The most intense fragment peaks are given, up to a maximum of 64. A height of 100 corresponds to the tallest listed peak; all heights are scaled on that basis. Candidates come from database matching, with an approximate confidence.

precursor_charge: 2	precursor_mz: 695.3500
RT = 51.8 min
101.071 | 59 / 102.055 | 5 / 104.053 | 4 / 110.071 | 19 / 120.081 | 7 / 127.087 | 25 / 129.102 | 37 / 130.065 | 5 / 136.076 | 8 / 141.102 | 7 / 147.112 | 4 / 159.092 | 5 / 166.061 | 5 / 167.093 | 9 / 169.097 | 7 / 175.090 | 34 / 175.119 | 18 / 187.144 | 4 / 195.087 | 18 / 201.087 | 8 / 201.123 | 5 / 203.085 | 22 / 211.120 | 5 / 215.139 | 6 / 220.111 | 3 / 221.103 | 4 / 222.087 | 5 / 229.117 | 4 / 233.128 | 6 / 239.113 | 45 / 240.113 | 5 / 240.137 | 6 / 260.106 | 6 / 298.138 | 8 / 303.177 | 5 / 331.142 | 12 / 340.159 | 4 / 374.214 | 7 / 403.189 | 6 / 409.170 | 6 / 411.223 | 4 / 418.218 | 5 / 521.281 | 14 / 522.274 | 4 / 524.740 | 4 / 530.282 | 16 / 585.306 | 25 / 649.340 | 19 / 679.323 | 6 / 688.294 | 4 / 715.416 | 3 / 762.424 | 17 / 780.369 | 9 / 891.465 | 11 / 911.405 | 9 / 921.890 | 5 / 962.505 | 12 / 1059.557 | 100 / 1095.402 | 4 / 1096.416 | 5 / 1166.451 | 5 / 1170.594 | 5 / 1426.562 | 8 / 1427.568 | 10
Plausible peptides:
  AMQPAEIQFAQR	high, 99%
Mods: none
Molecular formula: C60H96N18O18S
Share of listed intensity explained: 57%
Source protein: Ribosomal RNA processing protein 1 homolog B (RRP1B, Q14684)
Location: 4-15
Organism: Homo sapiens
Order not shown by the fragments: A1-M2
Assignments: y9+ 1059.557; Imm-Q 101.071; a2+ 175.090; y10-H2O++ 585.306; b2+ 203.085; y5+ 649.340; y1+ 175.119; y6+ 762.424; y9++ 530.282; y4+ 521.281; b3+ 331.142; y8+ 962.505; y7+ 891.465; int. AE 201.087; int. PAE 298.138; int. PA 169.097; y3+ 374.214; Imm-F 120.081; int. PA-CO 141.102; int. MQ 260.106; y2+ 303.177; Imm-E 102.055; y10-NH3+ 1170.594; Imm-M 104.053; int. PAEI 411.223

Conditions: Derived from Homo sapiens. Experimental condition: method: label-free. Fragmented by HCD.